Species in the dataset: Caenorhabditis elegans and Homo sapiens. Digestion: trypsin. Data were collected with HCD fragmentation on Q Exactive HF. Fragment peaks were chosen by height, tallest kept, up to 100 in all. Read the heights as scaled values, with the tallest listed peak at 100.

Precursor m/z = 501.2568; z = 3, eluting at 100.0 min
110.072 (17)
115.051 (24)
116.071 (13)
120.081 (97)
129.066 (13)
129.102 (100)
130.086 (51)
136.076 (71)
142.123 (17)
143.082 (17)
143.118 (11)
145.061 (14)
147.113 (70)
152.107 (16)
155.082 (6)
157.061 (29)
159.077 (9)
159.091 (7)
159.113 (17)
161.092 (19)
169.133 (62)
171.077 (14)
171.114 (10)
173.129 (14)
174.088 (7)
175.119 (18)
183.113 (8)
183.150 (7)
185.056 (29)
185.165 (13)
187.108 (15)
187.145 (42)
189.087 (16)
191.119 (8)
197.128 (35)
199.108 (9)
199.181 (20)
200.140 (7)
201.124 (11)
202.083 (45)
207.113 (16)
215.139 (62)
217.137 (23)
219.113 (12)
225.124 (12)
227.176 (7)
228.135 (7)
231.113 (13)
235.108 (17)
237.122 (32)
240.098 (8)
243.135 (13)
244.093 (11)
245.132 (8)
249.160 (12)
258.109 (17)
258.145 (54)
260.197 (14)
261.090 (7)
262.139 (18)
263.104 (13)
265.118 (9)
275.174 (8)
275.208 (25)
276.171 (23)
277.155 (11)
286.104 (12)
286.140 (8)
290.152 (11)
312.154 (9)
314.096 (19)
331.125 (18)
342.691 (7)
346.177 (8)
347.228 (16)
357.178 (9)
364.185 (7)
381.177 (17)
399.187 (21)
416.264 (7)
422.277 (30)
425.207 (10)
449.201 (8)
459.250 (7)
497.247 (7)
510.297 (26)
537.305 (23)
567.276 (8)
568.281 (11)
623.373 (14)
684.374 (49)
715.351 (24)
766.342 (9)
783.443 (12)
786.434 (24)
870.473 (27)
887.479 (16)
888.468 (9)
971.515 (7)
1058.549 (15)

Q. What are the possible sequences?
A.
  SNELSTSVFDFKK (confidence 0.99)

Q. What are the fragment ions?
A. 129.10 = y1-H2O; 120.08 = F immonium; 147.11 = y1; 130.09 = y1-NH3; 684.37 = y5; 202.08 = b2; 422.28 = y3; 185.06 = b2-NH3; 870.47 = y7; 275.21 = y2; 537.31 = y4; 314.10 = b3-NH3; 331.13 = b3; 1058.55 = y9; 783.44 = y6; 357.18 = internal-NEL; 449.20 = internal-SVFD; 174.09 = a2; 342.69 = y5++; 971.52 = y8

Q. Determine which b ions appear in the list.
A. b2 and b3.

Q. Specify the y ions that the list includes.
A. y1, y2, y3, y4, y5, y6, y7, y8 and y9.

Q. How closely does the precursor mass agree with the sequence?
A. The error is +1.7 ppm, given a calculated m/z of 501.2560.